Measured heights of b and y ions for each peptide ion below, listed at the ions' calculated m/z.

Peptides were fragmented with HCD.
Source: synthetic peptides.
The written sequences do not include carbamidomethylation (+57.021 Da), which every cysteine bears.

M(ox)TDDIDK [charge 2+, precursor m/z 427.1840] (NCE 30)
147.11=98 (y_1+)
262.14=98 (y_2+)
375.22=46 (y_3+)
490.25=95 (y_4+)
605.28=100 (y_5+)
706.33=23 (y_6+)

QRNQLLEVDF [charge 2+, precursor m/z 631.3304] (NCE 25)
166.09=29 (y_1+)
281.11=77 (y_2+)
285.17=4 (b_2+)
320.68=9 (b_5++)
377.22=12 (b_6++)
380.18=18 (y_3+)
399.21=2 (b_3+)
441.74=67 (b_7++)
491.28=18 (b_8++)
509.22=11 (y_4+)
527.27=10 (b_4+)
548.79=42 (b_9++)
640.35=39 (b_5+)
753.44=68 (b_6+)
882.48=100 (b_7+)
977.49=1 (y_8+)
981.55=68 (b_8+)
1096.57=23 (b_9+)

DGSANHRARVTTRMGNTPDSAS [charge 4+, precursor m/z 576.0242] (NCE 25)
106.05=28 (y_1+)
173.06=1 (b_2+)
177.09=6 (y_2+)
264.12=1 (y_3+)
476.20=1 (y_5+)
575.62=6 (b_16+++)
609.30=9 (b_17+++)
679.99=25 (b_19+++)
681.34=3 (y_19+++)
709.00=54 (b_20+++)
710.35=5 (y_20+++)
729.35=2 (y_21+++)
732.68=100 (b_21+++)
746.86=1 (y_14++)

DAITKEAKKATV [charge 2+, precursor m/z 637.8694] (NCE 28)
290.17=36 (y_3+)
401.20=33 (b_4+)
488.30=73 (y_9++)
528.81=80 (b_10++)
544.84=44 (y_10++)
579.33=100 (b_11++)
580.36=38 (y_11++)
746.44=36 (y_7+)
975.58=73 (y_9+)

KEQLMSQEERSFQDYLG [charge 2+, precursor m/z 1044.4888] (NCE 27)
258.14=4 (b_2+)
386.20=7 (b_3+)
499.29=7 (b_4+)
630.33=10 (b_5+)
811.39=22 (b_13++)
868.90=82 (b_14++)
950.43=79 (b_15++)
974.46=5 (b_8+)
1006.97=100 (b_16++)
1103.50=5 (b_9+)
1114.52=8 (y_9+)
1243.56=8 (y_10+)
1458.65=12 (y_12+)

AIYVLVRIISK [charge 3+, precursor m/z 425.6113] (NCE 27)
147.11=7 (y_1+)
185.13=14 (b_2+)
234.14=9 (y_2+)
358.24=2 (y_6++)
414.79=15 (y_7++)
464.32=18 (y_8++)
545.85=100 (y_9++)
560.34=2 (b_5+)
602.39=5 (y_10++)
616.41=2 (y_5+)
715.48=7 (y_6+)
828.57=27 (y_7+)
927.63=5 (y_8+)

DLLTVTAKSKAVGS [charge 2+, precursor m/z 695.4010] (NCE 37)
106.05=2 (y_1+)
163.07=6 (y_2+)
229.12=100 (b_2+)
262.14=3 (y_3+)
342.20=24 (b_3+)
424.75=6 (y_9++)
443.25=20 (b_4+)
461.27=9 (y_5+)
465.27=1 (b_9++)
474.28=3 (y_10++)
524.80=4 (y_11++)
542.32=2 (b_5+)
548.30=12 (y_6+)
564.83=2 (b_11++)
581.35=3 (y_12++)
643.37=3 (b_6+)
676.40=11 (y_7+)
747.44=9 (y_8+)
842.50=3 (b_8+)
848.48=21 (y_9+)
929.53=2 (b_9+)
947.55=7 (y_10+)
1048.60=10 (y_11+)
1128.66=1 (b_11+)
1161.68=1 (y_12+)